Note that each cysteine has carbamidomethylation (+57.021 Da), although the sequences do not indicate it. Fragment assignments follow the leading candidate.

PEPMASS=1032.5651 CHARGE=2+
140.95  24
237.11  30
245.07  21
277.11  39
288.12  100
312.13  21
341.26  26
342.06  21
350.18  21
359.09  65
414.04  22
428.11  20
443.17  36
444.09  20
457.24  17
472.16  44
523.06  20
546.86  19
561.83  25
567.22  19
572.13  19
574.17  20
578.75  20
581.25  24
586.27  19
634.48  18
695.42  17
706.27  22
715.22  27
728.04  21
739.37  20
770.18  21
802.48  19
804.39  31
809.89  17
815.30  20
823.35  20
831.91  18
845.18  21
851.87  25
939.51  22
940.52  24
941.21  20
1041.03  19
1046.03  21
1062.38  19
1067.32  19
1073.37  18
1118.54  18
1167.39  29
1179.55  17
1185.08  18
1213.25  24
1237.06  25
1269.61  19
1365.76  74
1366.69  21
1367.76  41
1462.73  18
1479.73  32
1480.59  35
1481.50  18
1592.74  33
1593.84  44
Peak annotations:
y2 +LR: 288.12
y7: 939.51
y11: 1365.76
y12 +N: 1479.73
y13 +I: 1592.74
b2 +ML: 245.07
b3 +N: 359.09
b4 +I: 472.16
y12-NH3: 1462.73
b5-H2O: 567.22
b12-H2O: 1367.76
y11 iso1: 1366.69
Candidates:
1. MLNIINPTIDLFLYDLR (99%)
Calculated mass: 2063.1125 Da | Protein's organism: Trichodesmium erythraeum | Neutral mass: 2063.116 Da | Order not fixed by the main ion series: M1-L2, P7-D10, L11-D15, L16-R17

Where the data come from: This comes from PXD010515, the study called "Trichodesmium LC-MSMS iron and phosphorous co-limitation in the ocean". This sample is of Trichodesmium erythraeum IMS101 origin. Experimental condition: strain: IMS101. Digested with trypsin. Run on Orbitrap Fusion. Fragments were measured at unit resolution, so match them within 0.5 m/z.